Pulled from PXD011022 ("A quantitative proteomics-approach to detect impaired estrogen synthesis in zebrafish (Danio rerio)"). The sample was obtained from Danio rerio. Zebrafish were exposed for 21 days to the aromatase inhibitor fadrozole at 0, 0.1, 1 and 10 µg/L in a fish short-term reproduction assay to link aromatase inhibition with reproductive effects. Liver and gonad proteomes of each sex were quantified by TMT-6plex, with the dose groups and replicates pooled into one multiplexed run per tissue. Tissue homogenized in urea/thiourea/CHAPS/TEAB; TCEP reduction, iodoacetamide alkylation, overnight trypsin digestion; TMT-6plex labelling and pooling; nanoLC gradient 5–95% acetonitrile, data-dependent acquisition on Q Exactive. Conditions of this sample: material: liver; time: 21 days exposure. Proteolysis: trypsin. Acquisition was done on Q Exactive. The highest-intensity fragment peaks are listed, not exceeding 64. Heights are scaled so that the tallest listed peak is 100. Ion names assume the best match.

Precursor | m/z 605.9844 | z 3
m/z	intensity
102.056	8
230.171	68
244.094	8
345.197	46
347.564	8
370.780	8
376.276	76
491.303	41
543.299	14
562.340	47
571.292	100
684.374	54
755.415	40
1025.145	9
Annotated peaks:
376.276	y1
491.303	y2
562.340	y3
345.197	b1
571.292	b3
684.374	b4
755.415	b5
543.299	a3
244.094	internal NE
102.056	immonium E
230.171	tag ion
Peptide candidates:
1. [+229.1629]-DPELANEQQADK[+229.1629] (99%)
Modifications: a TMT 6/10/11-plex tag on the N-terminus and a TMT 6/10/11-plex tag on K12; Monoisotopic mass: 1814.9416 Da; Precursor error: -5.6 ppm; Matched intensity: 95%; Bonds covered: 7 of 11; Protein match: Complement C3a, tandem duplicate 3 (c3a.3, F1QX13); Location: 433-444; Species: Danio rerio; Measured neutral mass: 1814.931 Da; Order not shown by the fragments: P2-E3, N6-Q9